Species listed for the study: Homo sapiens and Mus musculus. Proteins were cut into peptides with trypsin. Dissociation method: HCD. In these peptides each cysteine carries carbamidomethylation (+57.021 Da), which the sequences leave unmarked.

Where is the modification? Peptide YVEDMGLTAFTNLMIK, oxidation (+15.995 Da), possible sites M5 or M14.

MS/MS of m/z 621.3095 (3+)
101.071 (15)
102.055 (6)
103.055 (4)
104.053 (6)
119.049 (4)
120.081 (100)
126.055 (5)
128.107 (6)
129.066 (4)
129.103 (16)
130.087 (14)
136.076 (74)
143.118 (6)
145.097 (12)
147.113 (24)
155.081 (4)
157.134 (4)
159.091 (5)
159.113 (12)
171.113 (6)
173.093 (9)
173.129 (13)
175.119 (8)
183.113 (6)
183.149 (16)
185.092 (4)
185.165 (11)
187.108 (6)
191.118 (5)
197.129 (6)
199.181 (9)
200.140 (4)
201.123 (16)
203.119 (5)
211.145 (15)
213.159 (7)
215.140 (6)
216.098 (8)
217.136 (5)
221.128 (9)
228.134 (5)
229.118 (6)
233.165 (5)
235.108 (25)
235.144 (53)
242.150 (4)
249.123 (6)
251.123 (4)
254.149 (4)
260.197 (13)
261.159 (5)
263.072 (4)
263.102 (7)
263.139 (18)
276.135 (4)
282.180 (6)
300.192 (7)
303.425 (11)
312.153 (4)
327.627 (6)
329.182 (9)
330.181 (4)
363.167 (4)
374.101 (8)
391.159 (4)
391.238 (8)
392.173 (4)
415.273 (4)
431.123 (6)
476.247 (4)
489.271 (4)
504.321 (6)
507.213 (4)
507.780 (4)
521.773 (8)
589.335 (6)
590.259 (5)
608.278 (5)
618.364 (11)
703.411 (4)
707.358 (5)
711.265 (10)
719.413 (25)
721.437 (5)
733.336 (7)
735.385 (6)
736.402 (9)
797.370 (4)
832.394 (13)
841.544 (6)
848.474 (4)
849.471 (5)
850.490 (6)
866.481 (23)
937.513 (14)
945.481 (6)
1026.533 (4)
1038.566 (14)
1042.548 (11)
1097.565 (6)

With the modification at M5, the peptide reads YVEDM(ox)GLTAFTNLMIK. Looking at y6 at 719.413, y7 at 866.481 and y8 at 937.513, the match is with M5, not with M14.

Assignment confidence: 0.99
Annotated peaks: immonium E 102.055, immonium M 104.053, immonium F 120.081, y1-H2O 129.103, y1-NH3 130.087, immonium Y 136.076, internal GL-CO 143.118, internal TA-CO 145.097, y1 147.113, internal TA-H2O 155.081, internal GL 171.113, internal TA 173.093, internal LT-H2O 197.129, internal NL-CO 200.140, internal VE-CO 201.123, internal LT 215.140, internal TN 216.098, internal FT-CO 221.128, internal NL 228.134, internal VE 229.118, a2 235.144, internal FT 249.123, y2 260.197, internal DM(ox) 263.072, b2 263.139, internal TNL 329.182, internal FTN 363.167, y3 391.238, y4 504.321, b4 507.213, y5 618.364, b6 711.265, y6 719.413, y7-H2O 848.474, y7 866.481, y8 937.513, y9 1038.566